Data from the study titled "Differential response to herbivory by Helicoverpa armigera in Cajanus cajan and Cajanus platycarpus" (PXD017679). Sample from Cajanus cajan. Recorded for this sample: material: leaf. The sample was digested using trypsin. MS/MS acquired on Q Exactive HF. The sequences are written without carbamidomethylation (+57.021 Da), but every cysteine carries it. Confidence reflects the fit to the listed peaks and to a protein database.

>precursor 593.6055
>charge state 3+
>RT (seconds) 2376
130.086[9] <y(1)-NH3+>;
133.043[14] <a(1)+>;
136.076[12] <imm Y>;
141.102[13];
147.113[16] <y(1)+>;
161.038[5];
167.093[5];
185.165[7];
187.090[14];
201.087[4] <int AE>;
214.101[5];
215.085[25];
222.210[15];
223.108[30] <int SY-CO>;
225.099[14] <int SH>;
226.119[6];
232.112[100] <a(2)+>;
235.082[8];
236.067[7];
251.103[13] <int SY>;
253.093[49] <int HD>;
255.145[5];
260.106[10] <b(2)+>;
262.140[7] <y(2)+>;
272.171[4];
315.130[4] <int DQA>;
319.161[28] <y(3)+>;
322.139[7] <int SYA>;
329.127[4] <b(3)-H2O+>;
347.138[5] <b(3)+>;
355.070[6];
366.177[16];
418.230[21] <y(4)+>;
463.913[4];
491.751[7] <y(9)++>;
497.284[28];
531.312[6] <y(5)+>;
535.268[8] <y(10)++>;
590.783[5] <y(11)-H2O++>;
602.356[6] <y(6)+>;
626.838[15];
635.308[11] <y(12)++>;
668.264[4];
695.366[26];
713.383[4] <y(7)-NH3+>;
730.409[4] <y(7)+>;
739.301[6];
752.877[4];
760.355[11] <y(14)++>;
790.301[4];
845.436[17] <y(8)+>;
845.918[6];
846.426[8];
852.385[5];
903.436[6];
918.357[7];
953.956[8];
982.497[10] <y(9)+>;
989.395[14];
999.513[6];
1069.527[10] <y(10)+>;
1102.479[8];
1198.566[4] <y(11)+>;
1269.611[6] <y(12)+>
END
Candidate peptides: {"CVSYAESHDQAIVGDK": "confident"}
Modified residues: only the fixed ones; Precursor error: +0.3 ppm; Cleavages seen: 14 of 15; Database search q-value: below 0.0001; Protein: 1,4-alpha-glucan-branching enzyme 1, chloroplastic/amyloplastic (KK1_030562, A0A151RZ06); Residues the ladder does not order: C1-V2